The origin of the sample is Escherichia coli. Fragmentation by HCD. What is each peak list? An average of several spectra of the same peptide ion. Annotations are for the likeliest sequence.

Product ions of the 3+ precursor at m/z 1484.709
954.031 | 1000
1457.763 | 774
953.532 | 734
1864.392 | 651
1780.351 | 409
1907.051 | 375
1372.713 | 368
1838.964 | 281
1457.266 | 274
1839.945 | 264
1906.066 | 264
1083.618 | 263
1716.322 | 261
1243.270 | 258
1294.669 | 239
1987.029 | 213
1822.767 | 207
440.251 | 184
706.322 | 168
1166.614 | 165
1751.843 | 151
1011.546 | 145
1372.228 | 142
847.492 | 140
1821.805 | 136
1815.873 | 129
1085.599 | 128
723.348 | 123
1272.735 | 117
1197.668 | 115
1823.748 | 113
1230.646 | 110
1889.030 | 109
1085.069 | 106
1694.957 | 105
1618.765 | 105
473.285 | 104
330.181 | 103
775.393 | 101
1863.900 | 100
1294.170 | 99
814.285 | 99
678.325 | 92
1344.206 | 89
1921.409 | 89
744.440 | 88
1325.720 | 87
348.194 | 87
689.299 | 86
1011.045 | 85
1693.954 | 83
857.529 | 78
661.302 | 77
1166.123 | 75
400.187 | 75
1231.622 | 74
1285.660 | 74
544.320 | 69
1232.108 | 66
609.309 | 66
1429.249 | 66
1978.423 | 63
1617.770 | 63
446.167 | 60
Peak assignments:
- internal C[Carbamidomethyl]DGL, 446.17
- y5, 473.29
- y6, 544.32
- b6-H2O, 689.30
- y8, 744.44
- y16++, 847.49
- y9, 857.53
- y18++, 953.53
- y18++ 13C, 954.03
- y19++, 1011.05
- y19++ 13C, 1011.55
- y11, 1083.62
- y21++, 1166.12
- y21++ 13C, 1166.61
- y12, 1197.67
- y23-NH3++, 1285.66
- y23++, 1294.17
- y23++ 13C, 1294.67
- y13, 1325.72
- y25++, 1372.23
- y25++ 13C, 1372.71
- y27++, 1457.27
- y27++ 13C, 1457.76
- y35-H2O++, 1864.39
- y18-NH3, 1889.03
- y18, 1906.07
- y18 13C, 1907.05
Possible peptides:
* FSFNNPAGAC[Carbamidomethyl]PTC[Carbamidomethyl]DGLGVQQYFDPDRVIQNPELSLAGGAIR (0.90)
Molecular formula: C194H295N55O62S2 | Calculated mass: 4451.1063 Da | Matched intensity: 57% | Bond coverage: 14 of 40 | Protein match: UvrABC system protein A (uvrA, P0A698) | Organism: Escherichia coli | Order taken from the database: F1-D14, G15-L16, G17-V18, Y21-F22, P24-D25, R26-I28, P31-E32, S34-L35, G37-R41